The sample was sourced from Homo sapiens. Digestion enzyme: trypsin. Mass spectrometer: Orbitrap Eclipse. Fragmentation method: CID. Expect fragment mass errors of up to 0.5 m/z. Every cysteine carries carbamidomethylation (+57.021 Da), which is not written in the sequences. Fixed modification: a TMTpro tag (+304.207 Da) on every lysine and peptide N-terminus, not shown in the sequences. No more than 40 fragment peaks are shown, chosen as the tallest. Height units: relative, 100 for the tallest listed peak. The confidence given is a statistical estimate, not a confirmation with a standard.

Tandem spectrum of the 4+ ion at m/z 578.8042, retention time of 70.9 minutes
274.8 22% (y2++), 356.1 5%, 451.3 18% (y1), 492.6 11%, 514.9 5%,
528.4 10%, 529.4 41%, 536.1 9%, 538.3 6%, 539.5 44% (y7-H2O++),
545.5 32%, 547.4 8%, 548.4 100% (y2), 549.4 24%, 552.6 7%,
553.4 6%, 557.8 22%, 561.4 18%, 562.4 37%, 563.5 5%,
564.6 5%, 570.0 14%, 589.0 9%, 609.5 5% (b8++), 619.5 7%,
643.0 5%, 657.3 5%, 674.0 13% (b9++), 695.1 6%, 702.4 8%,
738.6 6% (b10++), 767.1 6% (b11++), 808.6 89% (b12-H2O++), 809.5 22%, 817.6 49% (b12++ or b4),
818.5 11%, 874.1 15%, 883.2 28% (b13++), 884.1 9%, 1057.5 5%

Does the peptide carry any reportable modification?
No modifications to list.

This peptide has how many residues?
Number of residues: 15.

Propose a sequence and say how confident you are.
LMHMADTIEEGTMPK (secure)

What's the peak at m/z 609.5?
The identity of the m/z 609.5 peak is b8++: the first 8 residues (LMHMADTI), charge 2+.

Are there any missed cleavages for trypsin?
No, none.